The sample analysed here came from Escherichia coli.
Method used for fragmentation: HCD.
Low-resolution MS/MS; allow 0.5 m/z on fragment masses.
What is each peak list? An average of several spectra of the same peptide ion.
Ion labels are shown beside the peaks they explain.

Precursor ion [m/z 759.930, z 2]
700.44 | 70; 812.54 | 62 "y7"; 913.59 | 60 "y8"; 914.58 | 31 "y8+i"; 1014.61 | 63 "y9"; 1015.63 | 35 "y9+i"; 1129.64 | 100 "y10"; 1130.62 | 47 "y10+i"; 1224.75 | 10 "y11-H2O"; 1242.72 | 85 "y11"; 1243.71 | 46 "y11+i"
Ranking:
* LYLDTTLPLTVNR (90%)
Mods: none; Bond coverage: 5 of 12; Protein: Zinc import ATP-binding protein ZnuC (znuC, P0A9X1); Residues: 76-88; Order not fixed by the main ion series: L1-Y2, L7-R13